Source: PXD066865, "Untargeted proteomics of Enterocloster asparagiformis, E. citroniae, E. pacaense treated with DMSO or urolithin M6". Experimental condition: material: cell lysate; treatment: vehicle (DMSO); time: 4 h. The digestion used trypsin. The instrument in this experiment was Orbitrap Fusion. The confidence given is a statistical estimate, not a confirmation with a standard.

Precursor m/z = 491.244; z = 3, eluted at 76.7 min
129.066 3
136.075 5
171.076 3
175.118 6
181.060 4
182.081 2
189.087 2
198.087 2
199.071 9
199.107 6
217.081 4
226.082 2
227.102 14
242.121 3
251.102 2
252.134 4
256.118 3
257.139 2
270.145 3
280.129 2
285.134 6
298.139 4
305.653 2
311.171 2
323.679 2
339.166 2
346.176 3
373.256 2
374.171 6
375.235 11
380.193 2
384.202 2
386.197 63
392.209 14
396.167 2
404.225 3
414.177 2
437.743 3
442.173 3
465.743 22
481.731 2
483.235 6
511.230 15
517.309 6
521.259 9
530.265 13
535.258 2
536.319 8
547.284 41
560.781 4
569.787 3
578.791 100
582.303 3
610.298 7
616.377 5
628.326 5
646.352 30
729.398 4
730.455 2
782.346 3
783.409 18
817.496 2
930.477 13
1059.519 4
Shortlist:
  ESVPEFHVGDTVR (99%)
PTMs: none | Elemental formula: C64H98N18O22 | Monoisotopic mass: 1470.7103 Da | Explained intensity: 80% | Backbone bonds with an ion: 9 of 12 | From protein: Large ribosomal subunit protein bL19 (rplS, C0D0S0) | Residues: 36-48 | Taxon: [Clostridium] asparagiforme | Residues the ladder does not order: E1-S2, G9-D10, T11-V12
Fragment annotation: y(10)^2 = 578.791 | y(10)^3 = 386.197 | y(5) = 547.284 | y(6) = 646.352 | y(8)^2 = 465.743 | y(7) = 783.409 | int PEFH = 511.230 | int PE = 227.102 | y(7)^2 = 392.209 | y(8) = 930.477 | y(9)^2 = 530.265 | y(3) = 375.235 | y(9)-H2O^2 = 521.259 | b(2)-H2O = 199.071 | int PEFHV = 610.298 | int PE-CO = 199.107 | y(1) = 175.118 | int PEF = 374.171 | int FH = 285.134 | y(11)^2 = 628.326 | b(2) = 217.081 | y(9) = 1059.519 | b(3)-H2O = 298.139 | y(10)-H2O^2 = 569.787 | int EFH = 414.177 | a(2) = 189.087 | int FHV = 384.202 | int FH-CO = 257.139 | y(6)^2 = 323.679 | int EFH-H2O = 396.167